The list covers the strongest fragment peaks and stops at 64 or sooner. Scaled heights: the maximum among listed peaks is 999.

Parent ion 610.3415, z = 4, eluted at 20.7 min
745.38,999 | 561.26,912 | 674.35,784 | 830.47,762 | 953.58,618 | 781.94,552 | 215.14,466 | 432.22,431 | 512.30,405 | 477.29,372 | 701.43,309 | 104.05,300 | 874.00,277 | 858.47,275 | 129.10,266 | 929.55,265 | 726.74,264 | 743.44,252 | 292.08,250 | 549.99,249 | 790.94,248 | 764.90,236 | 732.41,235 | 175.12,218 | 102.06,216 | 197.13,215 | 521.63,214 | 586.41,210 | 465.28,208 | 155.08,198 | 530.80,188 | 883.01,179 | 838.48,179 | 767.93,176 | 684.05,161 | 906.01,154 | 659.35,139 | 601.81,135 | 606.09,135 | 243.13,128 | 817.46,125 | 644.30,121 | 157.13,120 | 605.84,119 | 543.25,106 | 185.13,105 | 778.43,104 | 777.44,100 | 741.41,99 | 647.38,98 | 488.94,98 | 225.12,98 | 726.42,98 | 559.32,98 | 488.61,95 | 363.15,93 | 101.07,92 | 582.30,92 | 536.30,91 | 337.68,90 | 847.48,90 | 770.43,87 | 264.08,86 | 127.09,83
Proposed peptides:
1. ELEQKAQIKRQEVIALEQER | 0.99
Modifications: none
Formula: C104H180N32O35
Monoisotopic mass: 2437.3289 Da
Mass error: +3.3 ppm
Share of listed intensity explained: 49%
Cleavages seen: 10 of 19
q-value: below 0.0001
Organism: Akkermansia muciniphila
Matched peaks: 175.12 -> y1+, 432.22 -> y3+, 561.26 -> y4+, 674.35 -> y5+, 337.68 -> y5++, 745.38 -> y6+, 858.47 -> y7+, 906.01 -> y15++, 770.43 -> y19+++, 243.13 -> b2+, 741.41 -> b12++, 790.94 -> b13++, 847.48 -> b14++, 883.01 -> b15++, 543.25 -> y4-H2O+, 225.12 -> b2-H2O+, 732.41 -> b12-H2O++, 781.94 -> b13-H2O++, 838.48 -> b14-H2O++, 874.00 -> b15-H2O++, 102.06 -> a1+, 215.14 -> a2+, 605.84 -> p-H2O++++, 606.09 -> p-NH3++++, 157.13 -> IA-CO internal, 185.13 -> IA internal, 101.07 -> imm. Q

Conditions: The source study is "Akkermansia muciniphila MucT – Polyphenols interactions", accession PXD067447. Organism(s): Akkermansia muciniphila ATCC BAA-835. Experimental condition: strain: MucT (ATCC BAA-835); material: cells; medium: basal medium; treatment: vehicle control; time: 21 h. Proteolysis: trypsin. Tandem mass spectra were obtained on Orbitrap Exploris 480 by means of HCD fragmentation.